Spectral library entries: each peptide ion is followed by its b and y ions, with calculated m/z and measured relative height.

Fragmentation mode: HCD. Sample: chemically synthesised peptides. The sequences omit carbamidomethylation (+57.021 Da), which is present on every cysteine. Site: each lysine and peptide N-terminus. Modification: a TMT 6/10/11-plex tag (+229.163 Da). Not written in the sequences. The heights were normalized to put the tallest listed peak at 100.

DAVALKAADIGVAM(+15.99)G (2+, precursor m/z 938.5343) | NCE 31
223.075: 12 (y2)
294.112: 15 (y3)
345.197: 18 (b1)
393.180: 2 (y4)
416.234: 12 (b2)
450.202: 4 (y5)
515.303: 15 (b3)
563.286: 3 (y6)
564.363: 9 (b7^2)
586.340: 12 (b4)
599.882: 12 (b8^2)
657.395: 100 (b9^2)
699.424: 8 (b5)
713.937: 27 (b10^2)
742.448: 52 (b11^2)
791.982: 52 (b12^2)
827.501: 40 (b13^2)
901.018: 7 (b14^2)
1056.682: 4 (b6)
1127.719: 2 (b7)
1177.645: 2 (y10)
1198.756: 3 (b8)
1290.729: 1 (y11)
1313.783: 7 (b9)
1361.766: 1 (y12)
1426.867: 3 (b10)
1483.888: 2 (b11)
1582.957: 2 (b12)

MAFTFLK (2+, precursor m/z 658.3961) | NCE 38
361.211: 100 (b1)
376.276: 84 (y1)
432.248: 81 (b2)
489.360: 57 (y2)
579.316: 60 (b3)
636.428: 53 (y3)
680.364: 54 (b4)
737.476: 59 (y4)
827.432: 38 (b5)
884.544: 42 (y5)
940.516: 27 (b6)
955.581: 59 (y6)

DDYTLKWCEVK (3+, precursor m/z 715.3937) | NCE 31
345.197: 25 (b1)
376.276: 42 (y1)
460.224: 77 (b2)
475.344: 35 (y2)
597.842: 74 (b6^2)
604.387: 22 (y3)
623.287: 6 (b3)
654.381: 27 (y6^2)
690.882: 42 (b7^2)
710.923: 18 (y7^2)
724.335: 11 (b4)
761.447: 17 (y8^2)
764.417: 39 (y4)
770.897: 23 (b8^2)
835.418: 57 (b9^2)
837.419: 13 (b5)
842.978: 100 (y9^2)
884.953: 31 (b10^2)
900.492: 28 (y10^2)
950.497: 48 (y5)

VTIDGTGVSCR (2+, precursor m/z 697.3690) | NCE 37
175.119: 23 (y1)
329.239: 33 (b1)
335.150: 4 (y2)
422.182: 5 (y3)
430.286: 19 (b2)
521.250: 2 (y4)
543.370: 9 (b3)
578.271: 5 (y5)
658.397: 45 (b4)
679.319: 3 (y6)
715.419: 6 (b5)
736.341: 100 (y7)
816.466: 7 (b6)
851.368: 12 (y8)
873.488: 27 (b7)
964.452: 10 (y9)
972.556: 12 (b8)
1059.588: 5 (b9)
1065.499: 42 (y10)

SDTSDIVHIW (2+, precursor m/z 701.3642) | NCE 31
205.097: 3 (y1)
318.181: 4 (y2)
432.229: 3 (b2)
455.240: 8 (y3)
542.777: 61 (b8^2)
554.309: 1 (y4)
599.319: 12 (b9^2)
620.309: 1 (b4)
735.336: 32 (b5)
848.420: 38 (b6)
947.488: 100 (b7)
1084.547: 5 (b8)

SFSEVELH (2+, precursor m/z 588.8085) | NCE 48
156.077: 100 (y1)
269.161: 5 (y2)
317.202: 20 (b1)
464.271: 19 (b2)
551.303: 33 (b3)
680.345: 81 (b4)
779.414: 12 (b5)
908.456: 4 (b6)

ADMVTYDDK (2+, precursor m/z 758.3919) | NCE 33
301.207: 22 (b1)
376.276: 100 (y1)
416.234: 84 (b2)
491.303: 56 (y2)
547.275: 36 (b3)
606.330: 17 (y3)
646.343: 43 (b4)
747.391: 19 (b5)
769.393: 18 (y4)
870.441: 37 (y5)
910.454: 7 (b6)
969.509: 14 (y6)
1025.481: 32 (b7)
1100.550: 24 (y7)
1140.508: 34 (b8)
1215.576: 11 (y8)

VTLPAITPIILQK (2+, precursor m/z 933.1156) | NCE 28
329.239: 27 (b1)
376.276: 10 (y1)
430.286: 22 (b2)
504.334: 8 (y2)
543.370: 100 (b3)
617.418: 9 (y3)
640.423: 2 (b4)
661.934: 5 (y10^2)
711.460: 7 (b5)
718.476: 3 (y11^2)
730.502: 4 (y4)
824.544: 17 (b6)
925.592: 13 (b7)
940.639: 22 (y6)
1041.687: 15 (y7)
1135.729: 2 (b9)
1154.771: 3 (y8)
1225.808: 2 (y9)
1322.861: 41 (y10)
1361.897: 2 (b11)
1435.945: 3 (y11)

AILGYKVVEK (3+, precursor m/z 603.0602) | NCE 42
301.207: 100 (b1)
376.276: 58 (y1)
414.291: 68 (b2)
505.318: 39 (y2)
527.375: 36 (b3)
530.860: 13 (y5^2)
552.863: 33 (b6^2)
584.397: 28 (b4)
602.397: 27 (b7^2)
604.387: 45 (y3)
612.392: 11 (y6^2)
640.903: 32 (y7^2)
651.931: 13 (b8^2)
697.445: 29 (y8^2)
703.455: 33 (y4)
716.452: 13 (b9^2)
747.460: 20 (b5)
753.987: 15 (y9^2)
1060.713: 4 (y5)
1104.718: 2 (b6)
1223.776: 2 (y6)
1280.798: 6 (y7)

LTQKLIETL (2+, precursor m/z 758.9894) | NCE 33
132.102: 2 (y1)
233.150: 5 (y2)
343.254: 23 (b1)
362.192: 1 (y3)
444.302: 7 (b2)
465.313: 18 (b4^2)
521.855: 49 (b5^2)
572.361: 6 (b3)
578.397: 71 (b6^2)
642.918: 100 (b7^2)
693.442: 46 (b8^2)
929.618: 2 (b4)
945.618: 3 (y6)
1042.703: 2 (b5)
1073.677: 3 (y7)
1155.786: 2 (b6)
1174.724: 9 (y8)

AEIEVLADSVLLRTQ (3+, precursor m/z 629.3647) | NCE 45
147.076: 9 (y1)
248.124: 9 (y2)
301.207: 7 (b1)
404.225: 10 (y3)
430.250: 29 (b2)
517.309: 17 (y4)
543.334: 26 (b3)
630.393: 28 (y5)
672.377: 100 (b4)
729.462: 4 (y6)
771.445: 50 (b5)
816.494: 13 (y7)
884.529: 8 (b6)
931.521: 7 (y8)
1002.558: 5 (y9)

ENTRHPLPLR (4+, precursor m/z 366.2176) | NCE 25
175.119: 14 (y1)
193.132: 9 (y3^2)
288.203: 4 (y2)
289.826: 7 (b5^3)
298.200: 6 (y5^2)
322.177: 3 (b6^3)
359.213: 1 (b1)
359.872: 2 (b7^3)
365.706: 27 (b4^2)
385.256: 86 (y3)
434.235: 100 (b5^2)
482.762: 10 (b6^2)
498.340: 3 (y4)
539.304: 7 (b7^2)
574.303: 1 (b3)
595.393: 2 (y5)
730.405: 7 (b4)